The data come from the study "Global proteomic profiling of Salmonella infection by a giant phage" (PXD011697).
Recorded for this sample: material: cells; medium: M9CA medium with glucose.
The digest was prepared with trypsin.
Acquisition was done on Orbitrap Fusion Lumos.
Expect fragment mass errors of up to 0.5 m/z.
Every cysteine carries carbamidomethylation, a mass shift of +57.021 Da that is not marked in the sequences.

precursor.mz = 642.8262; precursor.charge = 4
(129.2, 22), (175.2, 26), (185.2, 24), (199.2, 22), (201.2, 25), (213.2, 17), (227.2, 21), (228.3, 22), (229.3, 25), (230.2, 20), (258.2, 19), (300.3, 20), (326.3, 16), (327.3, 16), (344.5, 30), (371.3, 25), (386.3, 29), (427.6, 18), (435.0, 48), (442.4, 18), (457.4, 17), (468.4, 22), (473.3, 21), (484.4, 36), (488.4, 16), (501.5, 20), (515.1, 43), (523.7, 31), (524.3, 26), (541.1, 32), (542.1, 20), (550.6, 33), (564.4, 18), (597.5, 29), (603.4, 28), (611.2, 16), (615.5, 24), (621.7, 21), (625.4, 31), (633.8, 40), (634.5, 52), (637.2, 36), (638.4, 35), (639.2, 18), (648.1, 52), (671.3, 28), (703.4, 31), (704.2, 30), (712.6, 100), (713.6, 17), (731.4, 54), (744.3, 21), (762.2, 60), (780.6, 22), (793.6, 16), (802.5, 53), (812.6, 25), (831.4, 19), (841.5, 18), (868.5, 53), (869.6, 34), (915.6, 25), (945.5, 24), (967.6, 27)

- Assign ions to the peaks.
  175.2 y1; 386.3 b3; 435.0 y7²⁺; 473.3 b8²⁺; 484.4 y8²⁺; 488.4 y4; 523.7 b9²⁺; 541.1 y9²⁺; 597.5 y10²⁺; 603.4 y5; 648.1 y11²⁺; 671.3 b6; 712.6 y12²⁺; 731.4 y6; 762.2 y13²⁺; 812.6 y14²⁺; 831.4 b7; 868.5 y7; 945.5 b8; 967.6 y8

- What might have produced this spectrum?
  TQRPSTCNTVETLLVHQDIAER
P(correct): 0.99
Other candidates: -

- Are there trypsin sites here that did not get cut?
  No.

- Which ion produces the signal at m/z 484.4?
  m/z 484.4 corresponds to y8²⁺, i.e. the last 8 residues (VHQDIAER), charge 2+.